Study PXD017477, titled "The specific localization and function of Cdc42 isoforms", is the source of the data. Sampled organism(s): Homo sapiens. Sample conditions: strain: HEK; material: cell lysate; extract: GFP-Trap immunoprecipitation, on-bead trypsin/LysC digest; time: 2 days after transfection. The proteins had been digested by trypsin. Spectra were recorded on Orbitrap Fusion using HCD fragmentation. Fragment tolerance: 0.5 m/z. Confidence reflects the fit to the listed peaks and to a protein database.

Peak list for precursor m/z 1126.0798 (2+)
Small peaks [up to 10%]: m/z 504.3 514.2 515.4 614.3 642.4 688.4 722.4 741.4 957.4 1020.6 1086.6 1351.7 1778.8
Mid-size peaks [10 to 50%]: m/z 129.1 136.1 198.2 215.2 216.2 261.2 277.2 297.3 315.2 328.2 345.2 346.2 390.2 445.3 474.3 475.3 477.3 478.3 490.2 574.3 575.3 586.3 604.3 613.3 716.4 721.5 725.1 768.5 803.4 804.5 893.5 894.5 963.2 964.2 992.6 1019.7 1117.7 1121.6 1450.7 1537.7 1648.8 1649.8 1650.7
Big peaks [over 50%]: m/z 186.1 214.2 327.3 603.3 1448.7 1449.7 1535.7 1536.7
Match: NVIFEISPTEEVGDFEVKAK
How sure: confident
Elemental formula: C102H159N23O34 | Protein match: Ras GTPase-activating-like protein IQGAP1 (IQGAP1, P46940) | Protein's organism: Homo sapiens | Measured neutral mass: 2250.145 Da
Assigned peaks:
y3 346.2
y4 445.3
y5 574.3
y6 721.5
y8 893.5
y9 992.6
y10 1121.6
y12 1351.7
y13 1448.7
y13++ 725.1
y14 1535.7
y14++ 768.5
y15 1648.8
y17++ 963.2
y18++ 1019.7
b2 214.2
b3 327.3
b4 474.3
b5 603.3
b6 716.4
b7 803.4
y1-H2O 129.1
b5-NH3 586.3
a2 186.1
a5 575.3
a6 688.4
b5 13C 604.3
y6 13C 722.4
b7 13C 804.5
y8 13C 894.5
y13 13C 1449.7
y14 13C 1536.7
y15 13C 1649.8